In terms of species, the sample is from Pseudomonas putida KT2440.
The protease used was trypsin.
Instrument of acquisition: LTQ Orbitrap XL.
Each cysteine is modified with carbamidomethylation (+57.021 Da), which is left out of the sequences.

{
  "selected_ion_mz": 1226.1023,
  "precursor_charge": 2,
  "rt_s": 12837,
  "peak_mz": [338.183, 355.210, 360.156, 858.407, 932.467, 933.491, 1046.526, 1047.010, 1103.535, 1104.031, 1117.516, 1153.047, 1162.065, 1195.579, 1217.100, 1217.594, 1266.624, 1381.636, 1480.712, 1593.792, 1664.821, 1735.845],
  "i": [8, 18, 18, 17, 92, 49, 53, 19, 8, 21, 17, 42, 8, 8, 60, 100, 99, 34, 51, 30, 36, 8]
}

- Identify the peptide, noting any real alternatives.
  LMDLDQAALVDAFDRYTGTHAK
Estimated probability: 99%

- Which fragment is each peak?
  y3-17 338.183, y3 355.210, b3 360.156, b8 858.407, y17^2 932.467, y8 933.491, y19^2 1046.526, y20^2 1104.031, b20^2 1117.516, b21^2 1153.047, y10 1195.579, precursor-18^2 1217.100, precursor-17^2 1217.594, y11 1266.624, y12 1381.636, y13 1480.712, y14 1593.792, y15 1664.821, y16 1735.845

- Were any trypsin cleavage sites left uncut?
  Missed after R15; count 1.

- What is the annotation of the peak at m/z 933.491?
  That's y8 at m/z 933.491, in other words the last 8 residues (RYTGTHAK), charge 1+.

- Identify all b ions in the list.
  b3, b8, b20 and b21.